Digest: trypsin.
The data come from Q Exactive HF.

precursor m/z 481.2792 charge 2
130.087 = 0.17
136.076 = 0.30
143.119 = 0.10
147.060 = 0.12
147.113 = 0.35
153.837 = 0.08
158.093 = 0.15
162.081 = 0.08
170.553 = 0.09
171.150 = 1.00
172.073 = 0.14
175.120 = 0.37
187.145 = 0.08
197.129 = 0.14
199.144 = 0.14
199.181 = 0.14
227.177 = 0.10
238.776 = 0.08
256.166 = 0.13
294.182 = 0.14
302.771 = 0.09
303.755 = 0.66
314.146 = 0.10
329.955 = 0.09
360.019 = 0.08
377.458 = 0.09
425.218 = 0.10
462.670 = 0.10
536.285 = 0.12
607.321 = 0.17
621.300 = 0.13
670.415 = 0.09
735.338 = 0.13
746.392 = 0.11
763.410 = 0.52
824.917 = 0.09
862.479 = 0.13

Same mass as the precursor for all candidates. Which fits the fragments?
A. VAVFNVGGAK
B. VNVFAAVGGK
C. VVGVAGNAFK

The peptide is VVGVAGNAFK (C).

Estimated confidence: 99%
Ion assignments:
130.087: y1-NH3
147.113: y1
171.150: a2
172.073: int GN
199.144: b2
256.166: b3
294.182: y2
314.146: int AGNA
536.285: y5
607.321: y6
746.392: y8-NH3
763.410: y8
862.479: y9